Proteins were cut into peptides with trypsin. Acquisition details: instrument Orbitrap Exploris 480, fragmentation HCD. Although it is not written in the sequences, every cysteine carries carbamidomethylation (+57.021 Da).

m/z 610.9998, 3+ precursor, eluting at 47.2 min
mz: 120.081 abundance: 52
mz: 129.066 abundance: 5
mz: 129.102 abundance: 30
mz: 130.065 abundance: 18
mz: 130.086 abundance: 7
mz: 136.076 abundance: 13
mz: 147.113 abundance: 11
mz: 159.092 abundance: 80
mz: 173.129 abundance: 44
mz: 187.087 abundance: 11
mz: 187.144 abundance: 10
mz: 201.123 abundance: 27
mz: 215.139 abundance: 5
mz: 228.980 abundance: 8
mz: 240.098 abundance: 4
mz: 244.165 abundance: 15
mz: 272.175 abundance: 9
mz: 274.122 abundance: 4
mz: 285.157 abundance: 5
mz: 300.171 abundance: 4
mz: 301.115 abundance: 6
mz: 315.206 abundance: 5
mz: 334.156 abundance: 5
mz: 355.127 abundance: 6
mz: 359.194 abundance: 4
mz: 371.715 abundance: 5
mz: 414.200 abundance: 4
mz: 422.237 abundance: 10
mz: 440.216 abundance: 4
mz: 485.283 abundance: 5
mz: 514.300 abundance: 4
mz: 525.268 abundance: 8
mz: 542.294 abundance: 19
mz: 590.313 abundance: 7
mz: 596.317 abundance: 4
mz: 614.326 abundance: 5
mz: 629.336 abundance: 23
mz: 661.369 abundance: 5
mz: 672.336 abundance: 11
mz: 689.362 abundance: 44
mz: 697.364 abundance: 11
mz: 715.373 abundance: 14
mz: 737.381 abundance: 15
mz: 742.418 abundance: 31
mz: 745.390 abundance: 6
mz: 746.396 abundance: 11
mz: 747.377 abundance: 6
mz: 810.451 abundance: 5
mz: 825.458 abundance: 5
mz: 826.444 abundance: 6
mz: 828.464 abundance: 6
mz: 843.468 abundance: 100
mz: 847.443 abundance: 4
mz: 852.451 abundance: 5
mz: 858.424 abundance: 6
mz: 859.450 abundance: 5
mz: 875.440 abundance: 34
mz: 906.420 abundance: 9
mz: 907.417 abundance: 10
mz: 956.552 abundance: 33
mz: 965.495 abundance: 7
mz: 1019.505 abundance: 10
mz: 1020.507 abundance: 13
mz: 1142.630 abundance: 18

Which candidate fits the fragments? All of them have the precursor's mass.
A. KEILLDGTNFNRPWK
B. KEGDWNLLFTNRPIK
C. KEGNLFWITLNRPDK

C, that is, KEGNLFWITLNRPDK. Ion types: b and y; matched: 2 for A, 1 for B and 12 for C.

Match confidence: very high
Fragment ions:
mz,ion
843.468,y7
159.092,W immonium
120.081,F immonium
689.362,b6
875.440,b7
956.552,y8
742.418,y6
129.102,y1-H2O
629.336,y5
542.294,b5
1142.630,y9
672.336,b6-NH3
147.113,y1
422.237,y7²⁺
187.144,int. IT-CO
272.175,int. WI-CO
525.268,b5-NH3
130.086,y1-NH3
826.444,y7-NH3
301.115,int. EGN
661.369,a6
215.139,int. IT
485.283,int. TLNR
285.157,int. GNL
825.458,y7-H2O
334.156,int. FW
371.715,y6²⁺
414.200,int. EGNL
300.171,int. WI
359.194,y3
514.300,a5
847.443,a7